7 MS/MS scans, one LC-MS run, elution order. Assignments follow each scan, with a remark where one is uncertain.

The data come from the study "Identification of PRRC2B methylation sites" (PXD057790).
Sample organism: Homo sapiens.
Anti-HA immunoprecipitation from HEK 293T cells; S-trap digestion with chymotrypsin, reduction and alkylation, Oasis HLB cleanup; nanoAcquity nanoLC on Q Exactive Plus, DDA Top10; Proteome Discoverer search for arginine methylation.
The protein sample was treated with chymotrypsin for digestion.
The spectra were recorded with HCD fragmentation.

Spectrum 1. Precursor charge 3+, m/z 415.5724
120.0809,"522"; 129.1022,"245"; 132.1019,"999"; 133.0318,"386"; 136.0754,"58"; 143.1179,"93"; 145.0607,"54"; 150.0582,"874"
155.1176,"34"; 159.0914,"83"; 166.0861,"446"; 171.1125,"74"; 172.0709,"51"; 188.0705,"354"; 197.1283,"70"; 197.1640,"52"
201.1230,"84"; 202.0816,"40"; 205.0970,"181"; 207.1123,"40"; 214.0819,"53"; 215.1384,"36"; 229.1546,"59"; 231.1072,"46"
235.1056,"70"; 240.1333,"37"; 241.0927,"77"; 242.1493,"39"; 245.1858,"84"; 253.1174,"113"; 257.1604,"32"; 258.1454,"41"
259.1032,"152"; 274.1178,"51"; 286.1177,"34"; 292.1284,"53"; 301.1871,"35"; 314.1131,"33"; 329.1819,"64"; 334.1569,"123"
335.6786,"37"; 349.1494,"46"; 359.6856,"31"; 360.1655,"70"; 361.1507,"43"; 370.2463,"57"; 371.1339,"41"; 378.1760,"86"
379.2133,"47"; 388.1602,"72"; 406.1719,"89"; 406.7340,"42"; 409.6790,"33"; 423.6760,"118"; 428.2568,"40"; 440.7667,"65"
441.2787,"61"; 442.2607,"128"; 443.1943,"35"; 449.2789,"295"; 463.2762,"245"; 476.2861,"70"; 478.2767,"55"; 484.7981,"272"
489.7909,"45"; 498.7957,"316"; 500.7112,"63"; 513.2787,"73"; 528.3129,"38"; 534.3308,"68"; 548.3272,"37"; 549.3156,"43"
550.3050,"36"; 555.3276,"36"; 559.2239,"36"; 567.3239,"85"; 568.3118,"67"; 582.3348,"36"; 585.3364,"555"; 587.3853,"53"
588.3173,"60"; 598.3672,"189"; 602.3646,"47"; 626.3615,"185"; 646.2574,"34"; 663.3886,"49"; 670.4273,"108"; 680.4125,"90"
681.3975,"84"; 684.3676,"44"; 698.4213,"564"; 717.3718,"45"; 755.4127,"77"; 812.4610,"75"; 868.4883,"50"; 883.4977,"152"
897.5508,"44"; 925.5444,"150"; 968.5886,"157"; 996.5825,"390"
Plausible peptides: {"KLIRDEGLAVM": "likely, 80%", "anything else": "long shot, 20%"}
Fragment assignments:
* 150.0582 = y1
* 406.7340 = b7++
* 463.2762 = b8++
* 489.7909 = b9-H2O++
* 498.7957 = b9++
* 548.3272 = b10++
* 812.4610 = b7
* 897.5508 = a8
* 925.5444 = b8
* 968.5886 = a9
* 996.5825 = b9

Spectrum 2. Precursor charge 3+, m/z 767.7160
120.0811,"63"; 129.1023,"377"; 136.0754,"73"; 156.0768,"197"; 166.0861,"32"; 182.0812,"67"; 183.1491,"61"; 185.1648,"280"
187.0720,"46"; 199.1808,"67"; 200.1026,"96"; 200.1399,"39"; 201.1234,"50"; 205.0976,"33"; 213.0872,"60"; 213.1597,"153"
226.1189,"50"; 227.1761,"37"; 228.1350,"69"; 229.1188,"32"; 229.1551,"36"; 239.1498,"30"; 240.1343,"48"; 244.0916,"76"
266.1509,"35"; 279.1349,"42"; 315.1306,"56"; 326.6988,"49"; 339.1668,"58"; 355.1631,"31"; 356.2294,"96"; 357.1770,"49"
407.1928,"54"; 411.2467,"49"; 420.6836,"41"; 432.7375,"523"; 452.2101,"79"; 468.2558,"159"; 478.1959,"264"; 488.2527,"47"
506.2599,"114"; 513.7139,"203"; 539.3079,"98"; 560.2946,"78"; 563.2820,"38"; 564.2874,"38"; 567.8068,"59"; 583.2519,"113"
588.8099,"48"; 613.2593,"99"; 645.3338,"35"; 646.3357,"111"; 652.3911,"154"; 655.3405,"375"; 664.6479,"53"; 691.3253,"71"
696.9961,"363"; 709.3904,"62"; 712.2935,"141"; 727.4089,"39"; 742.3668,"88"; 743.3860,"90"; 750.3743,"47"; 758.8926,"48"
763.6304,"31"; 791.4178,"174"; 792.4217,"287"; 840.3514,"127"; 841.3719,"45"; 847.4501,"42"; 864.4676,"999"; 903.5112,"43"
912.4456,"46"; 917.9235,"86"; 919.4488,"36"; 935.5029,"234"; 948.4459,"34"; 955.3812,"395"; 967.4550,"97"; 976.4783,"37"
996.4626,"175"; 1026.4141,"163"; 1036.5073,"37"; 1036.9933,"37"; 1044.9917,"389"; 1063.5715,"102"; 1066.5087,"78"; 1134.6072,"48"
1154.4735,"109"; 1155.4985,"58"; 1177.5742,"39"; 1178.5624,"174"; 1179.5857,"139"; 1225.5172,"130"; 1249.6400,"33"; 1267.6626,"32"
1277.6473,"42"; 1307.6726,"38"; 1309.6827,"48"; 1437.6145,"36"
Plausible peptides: {"VLPPAGEMEQDAQAPDLQRVH": "near certain, 99%"}
Chemical formula: C98H157N29O33S
Calculated monoisotopic mass: 2300.1219 Da
Mass error: +1.8 ppm
Explained intensity: 41%
Protein: 28S rRNA (cytosine(4447)-C(5))-methyltransferase (NOP2, P46087)
Protein's organism: Homo sapiens
Fragment assignments:
* 156.0768 = y1
* 185.1648 = a2
* 213.1597 = b2
* 226.1189 = PAG internal
* 266.1509 = PPA internal
* 315.1306 = QDA internal
* 326.6988 = y5++
* 355.1631 = PAGE internal
* 357.1770 = DLQ internal
* 411.2467 = y3
* 432.7375 = y7++
* 468.2558 = y8++
* 539.3079 = y4
* 567.8068 = y10++
* 583.2519 = PPAGEM internal
* 652.3911 = y5
* 664.6479 = y18+++
* 696.9961 = y19+++
* 847.4501 = y7-NH3
* 864.4676 = y7
* 935.5029 = y8
* 996.4626 = y18++
* 1044.9917 = y19++
* 1063.5715 = y9
* 1134.6072 = y10
* 1249.6400 = y11

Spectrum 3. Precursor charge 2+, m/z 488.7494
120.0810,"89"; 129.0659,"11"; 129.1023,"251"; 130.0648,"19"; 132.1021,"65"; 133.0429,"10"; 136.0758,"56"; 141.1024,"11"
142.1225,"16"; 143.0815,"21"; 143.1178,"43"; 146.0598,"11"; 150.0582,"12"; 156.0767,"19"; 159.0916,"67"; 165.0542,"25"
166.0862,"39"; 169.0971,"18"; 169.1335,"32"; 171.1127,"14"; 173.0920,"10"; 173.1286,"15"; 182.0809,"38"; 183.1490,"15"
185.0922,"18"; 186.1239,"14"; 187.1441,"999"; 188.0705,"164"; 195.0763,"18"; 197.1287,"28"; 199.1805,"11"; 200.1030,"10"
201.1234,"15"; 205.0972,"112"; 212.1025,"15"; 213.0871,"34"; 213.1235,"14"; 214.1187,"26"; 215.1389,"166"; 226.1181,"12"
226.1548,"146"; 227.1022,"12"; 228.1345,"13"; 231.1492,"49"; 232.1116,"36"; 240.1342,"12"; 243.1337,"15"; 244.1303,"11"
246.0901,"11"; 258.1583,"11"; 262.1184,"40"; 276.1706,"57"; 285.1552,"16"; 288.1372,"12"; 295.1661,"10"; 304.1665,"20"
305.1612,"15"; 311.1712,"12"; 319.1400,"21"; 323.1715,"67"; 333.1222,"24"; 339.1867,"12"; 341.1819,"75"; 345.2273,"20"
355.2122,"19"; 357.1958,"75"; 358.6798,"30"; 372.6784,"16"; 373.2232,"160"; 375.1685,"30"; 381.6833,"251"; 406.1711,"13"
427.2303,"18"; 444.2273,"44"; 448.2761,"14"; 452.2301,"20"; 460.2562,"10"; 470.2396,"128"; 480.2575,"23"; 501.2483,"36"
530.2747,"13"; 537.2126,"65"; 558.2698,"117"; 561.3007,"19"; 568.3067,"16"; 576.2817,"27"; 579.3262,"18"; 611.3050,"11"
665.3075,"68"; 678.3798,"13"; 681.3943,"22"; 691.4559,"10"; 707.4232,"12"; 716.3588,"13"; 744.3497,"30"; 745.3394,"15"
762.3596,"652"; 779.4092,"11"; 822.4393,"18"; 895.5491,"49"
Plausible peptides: {"TLPKMSGGW": "near certain, 99%"}
Chemical formula: C44H69N11O12S
Calculated monoisotopic mass: 975.4848 Da
Mass error: -0.6 ppm
Explained intensity: 56%
Protein: Complement component 1 Q subcomponent-binding protein, mitochondrial (C1QBP, Q07021)
Protein's organism: Homo sapiens
Fragment assignments:
* 159.0916 = imm W
* 187.1441 = a2
* 197.1287 = b2-H2O
* 205.0972 = y1
* 215.1389 = b2
* 226.1548 = PK internal
* 262.1184 = y2
* 319.1400 = y3
* 333.1222 = MSGG internal
* 357.1958 = PKM internal
* 372.6784 = y7-H2O++
* 381.6833 = y7++
* 406.1711 = y4
* 444.2273 = PKMS internal
* 501.2483 = PKMSG internal
* 537.2126 = y5
* 558.2698 = PKMSGG internal
* 665.3075 = y6
* 744.3497 = y7-H2O
* 745.3394 = y7-NH3
* 762.3596 = y7

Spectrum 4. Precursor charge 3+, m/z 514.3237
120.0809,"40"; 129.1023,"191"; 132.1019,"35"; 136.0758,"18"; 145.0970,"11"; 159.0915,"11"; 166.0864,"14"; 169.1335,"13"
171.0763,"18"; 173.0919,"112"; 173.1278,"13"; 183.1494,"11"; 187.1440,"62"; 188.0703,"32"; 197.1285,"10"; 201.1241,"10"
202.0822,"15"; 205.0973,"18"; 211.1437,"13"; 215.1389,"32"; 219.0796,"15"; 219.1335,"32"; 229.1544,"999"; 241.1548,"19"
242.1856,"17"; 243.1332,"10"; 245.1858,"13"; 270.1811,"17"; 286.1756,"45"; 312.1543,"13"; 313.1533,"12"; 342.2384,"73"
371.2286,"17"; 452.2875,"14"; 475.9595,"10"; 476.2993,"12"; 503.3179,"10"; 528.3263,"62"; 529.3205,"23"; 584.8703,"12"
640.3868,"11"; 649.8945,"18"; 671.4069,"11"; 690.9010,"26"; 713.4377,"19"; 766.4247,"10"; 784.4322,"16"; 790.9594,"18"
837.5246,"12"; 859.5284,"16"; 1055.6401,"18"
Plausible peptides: {"LKELPVDKLKGVSL picked at isotope +2": "very likely, 90%"}
Chemical formula: C71H127N17O20
Calculated monoisotopic mass: 1537.9443 Da
Explained intensity: 12%
Protein: rRNA methyltransferase 3, mitochondrial (MRM3, Q9HC36)
Protein's organism: Homo sapiens
Fragment assignments:
* 132.1019 = y1
* 201.1241 = y2-H2O
* 219.1335 = y2
* 242.1856 = b2
* 371.2286 = b3
* 475.9595 = y13+++
* 503.3179 = y5
* 528.3263 = y10++
* 584.8703 = y11++
* 640.3868 = y12-H2O++
* 713.4377 = y13++
* 859.5284 = y8
* 1055.6401 = y10

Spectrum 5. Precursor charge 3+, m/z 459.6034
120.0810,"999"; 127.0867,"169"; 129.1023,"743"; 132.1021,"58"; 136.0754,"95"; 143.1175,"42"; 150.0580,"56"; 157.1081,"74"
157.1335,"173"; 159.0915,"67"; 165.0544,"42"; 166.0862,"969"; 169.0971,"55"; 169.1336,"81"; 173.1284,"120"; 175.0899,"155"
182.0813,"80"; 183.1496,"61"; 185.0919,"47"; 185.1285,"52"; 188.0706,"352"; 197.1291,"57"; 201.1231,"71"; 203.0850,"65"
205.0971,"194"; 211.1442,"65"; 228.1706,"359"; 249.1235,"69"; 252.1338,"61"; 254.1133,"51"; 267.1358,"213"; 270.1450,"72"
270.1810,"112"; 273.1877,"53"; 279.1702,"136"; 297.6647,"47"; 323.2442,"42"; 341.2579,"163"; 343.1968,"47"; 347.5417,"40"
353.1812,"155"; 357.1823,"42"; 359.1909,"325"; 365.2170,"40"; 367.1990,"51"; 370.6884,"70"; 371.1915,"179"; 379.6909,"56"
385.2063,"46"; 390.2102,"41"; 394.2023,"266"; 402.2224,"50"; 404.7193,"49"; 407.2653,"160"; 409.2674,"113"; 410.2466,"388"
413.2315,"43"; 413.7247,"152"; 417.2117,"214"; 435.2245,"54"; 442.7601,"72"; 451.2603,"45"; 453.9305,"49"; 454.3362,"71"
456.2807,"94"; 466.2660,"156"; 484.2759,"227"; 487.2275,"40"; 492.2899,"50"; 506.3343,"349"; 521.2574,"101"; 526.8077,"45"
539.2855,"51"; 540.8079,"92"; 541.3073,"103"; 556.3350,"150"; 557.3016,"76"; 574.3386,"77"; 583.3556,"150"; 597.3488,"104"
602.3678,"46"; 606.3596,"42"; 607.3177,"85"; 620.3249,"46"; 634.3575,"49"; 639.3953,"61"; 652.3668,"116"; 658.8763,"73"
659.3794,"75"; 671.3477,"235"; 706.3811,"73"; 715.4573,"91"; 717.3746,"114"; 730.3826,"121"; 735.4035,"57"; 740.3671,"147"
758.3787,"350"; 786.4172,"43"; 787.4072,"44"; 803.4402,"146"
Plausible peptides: {"RRLFPVDRGLF picked at isotope +1": "near certain, 98%"}
Chemical formula: C64H102N20O14
Calculated monoisotopic mass: 1374.7884 Da
Explained intensity: 25%
Protein: Dolichyl pyrophosphate Man9GlcNAc2 alpha-1,3-glucosyltransferase (ALG6, Q9Y672)
Protein's organism: Homo sapiens
Fragment assignments:
* 120.0810 = imm F
* 157.1081 = b2++
* 166.0862 = y1
* 279.1702 = y2
* 402.2224 = y7++
* 409.2674 = b3-NH3
* 442.7601 = b7++
* 492.2899 = y4
* 540.8079 = b9-NH3++
* 541.3073 = b9-NH3++ isotope
* 556.3350 = b4-NH3
* 597.3488 = b10-NH3++
* 607.3177 = y5
* 706.3811 = y6
* 786.4172 = y7-NH3
* 803.4402 = y7
Looks chimeric with: AIRESNSIVKIF, 3+, precursor 459.60. Ions: b2 185.1285, y3 407.2653, y4 506.3343, b5 557.3016, b6 671.3477, b7 758.3787

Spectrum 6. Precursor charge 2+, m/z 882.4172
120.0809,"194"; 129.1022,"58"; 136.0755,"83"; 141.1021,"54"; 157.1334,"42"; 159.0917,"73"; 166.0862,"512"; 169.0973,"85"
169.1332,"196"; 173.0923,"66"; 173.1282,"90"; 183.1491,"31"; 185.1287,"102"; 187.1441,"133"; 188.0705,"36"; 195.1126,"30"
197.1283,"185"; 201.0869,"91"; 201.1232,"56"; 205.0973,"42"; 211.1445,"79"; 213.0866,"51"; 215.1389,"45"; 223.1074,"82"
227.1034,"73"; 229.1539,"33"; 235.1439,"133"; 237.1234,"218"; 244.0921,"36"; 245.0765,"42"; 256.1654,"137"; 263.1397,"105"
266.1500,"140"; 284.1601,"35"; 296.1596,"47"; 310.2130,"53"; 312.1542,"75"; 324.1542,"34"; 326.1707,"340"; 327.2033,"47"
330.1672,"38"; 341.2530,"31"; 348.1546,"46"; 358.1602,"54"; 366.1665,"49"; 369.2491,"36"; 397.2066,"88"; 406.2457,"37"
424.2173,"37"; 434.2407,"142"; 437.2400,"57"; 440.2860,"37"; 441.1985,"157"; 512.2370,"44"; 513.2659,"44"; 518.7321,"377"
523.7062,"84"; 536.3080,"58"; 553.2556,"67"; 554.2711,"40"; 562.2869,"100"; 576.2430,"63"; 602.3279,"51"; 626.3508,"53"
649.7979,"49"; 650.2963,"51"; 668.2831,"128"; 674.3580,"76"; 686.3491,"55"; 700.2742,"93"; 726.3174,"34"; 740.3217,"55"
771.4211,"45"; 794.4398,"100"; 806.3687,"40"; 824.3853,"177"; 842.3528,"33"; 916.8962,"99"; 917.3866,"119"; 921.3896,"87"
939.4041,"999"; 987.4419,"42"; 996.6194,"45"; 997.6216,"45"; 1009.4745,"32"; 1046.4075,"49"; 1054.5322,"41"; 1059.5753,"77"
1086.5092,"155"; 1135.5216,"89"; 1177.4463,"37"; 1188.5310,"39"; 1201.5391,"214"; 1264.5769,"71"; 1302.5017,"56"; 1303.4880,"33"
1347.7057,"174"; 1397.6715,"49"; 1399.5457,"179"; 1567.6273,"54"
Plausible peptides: {"YVPPTQEDGVDPVEAF picked at isotope +1": "near certain, 99%"}
Chemical formula: C80H115N17O28
Calculated monoisotopic mass: 1761.8097 Da
Explained intensity: 28%
Protein: FACT complex subunit SSRP1 (SSRP1, Q08945)
Protein's organism: Homo sapiens
Fragment assignments:
* 120.0809 = imm F
* 136.0755 = imm Y
* 166.0862 = y1
* 235.1439 = a2
* 237.1234 = y2
* 263.1397 = b2
* 296.1596 = PPT internal
* 312.1542 = VDP internal
* 326.1707 = PVE internal
* 348.1546 = y3-H2O
* 366.1665 = y3
* 397.2066 = PVEA internal
* 424.2173 = PPTQ internal
* 441.1985 = DPVE internal
* 562.2869 = y5
* 686.3491 = b6
* 987.4419 = b9
* 1086.5092 = b10
* 1201.5391 = b11

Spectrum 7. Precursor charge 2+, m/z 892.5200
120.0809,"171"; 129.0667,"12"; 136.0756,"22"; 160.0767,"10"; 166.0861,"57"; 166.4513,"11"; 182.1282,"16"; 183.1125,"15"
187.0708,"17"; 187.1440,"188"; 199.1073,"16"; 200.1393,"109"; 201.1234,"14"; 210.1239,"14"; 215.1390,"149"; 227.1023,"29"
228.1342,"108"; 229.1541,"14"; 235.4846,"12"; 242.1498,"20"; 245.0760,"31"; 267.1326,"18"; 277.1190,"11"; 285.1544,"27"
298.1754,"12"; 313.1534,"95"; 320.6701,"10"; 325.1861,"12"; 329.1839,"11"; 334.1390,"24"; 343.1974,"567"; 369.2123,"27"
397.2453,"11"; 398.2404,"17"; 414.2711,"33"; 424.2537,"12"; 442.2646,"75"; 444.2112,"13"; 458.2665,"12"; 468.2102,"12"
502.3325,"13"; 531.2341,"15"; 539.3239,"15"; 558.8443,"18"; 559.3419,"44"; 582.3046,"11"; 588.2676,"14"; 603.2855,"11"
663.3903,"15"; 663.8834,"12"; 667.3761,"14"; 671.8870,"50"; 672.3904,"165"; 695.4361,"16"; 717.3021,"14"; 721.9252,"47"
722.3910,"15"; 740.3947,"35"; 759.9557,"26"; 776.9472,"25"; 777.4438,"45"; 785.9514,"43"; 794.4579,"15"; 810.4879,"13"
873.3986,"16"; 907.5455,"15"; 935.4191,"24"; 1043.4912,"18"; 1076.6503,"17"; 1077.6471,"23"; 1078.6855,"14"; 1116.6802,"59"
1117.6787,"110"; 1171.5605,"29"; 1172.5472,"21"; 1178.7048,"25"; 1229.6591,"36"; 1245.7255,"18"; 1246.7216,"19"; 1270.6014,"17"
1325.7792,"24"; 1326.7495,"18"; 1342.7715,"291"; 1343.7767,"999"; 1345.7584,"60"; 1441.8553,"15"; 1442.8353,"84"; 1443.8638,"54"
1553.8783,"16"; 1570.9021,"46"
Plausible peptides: {"TIQVPEPILRKIETF": "near certain, 99%"}
Chemical formula: C83H138N20O23
Calculated monoisotopic mass: 1783.0244 Da
Mass error: +0.6 ppm
Explained intensity: 38%
Protein: ATP-dependent RNA helicase DHX30 (DHX30, Q7L2E3)
Protein's organism: Homo sapiens
Fragment assignments:
* 120.0809 = imm F
* 166.0861 = y1
* 187.1440 = a2
* 215.1390 = b2
* 267.1326 = y2
* 325.1861 = b3-H2O
* 343.1974 = b3
* 414.2711 = a4
* 424.2537 = b4-H2O
* 442.2646 = b4
* 539.3239 = b5
* 558.8443 = y9++
* 671.8870 = y11++
* 776.9472 = y13-NH3++
* 777.4438 = y13-NH3++ isotope
* 1116.6802 = y9
* 1245.7255 = y10
* 1246.7216 = y10 isotope
* 1342.7715 = y11
* 1441.8553 = y12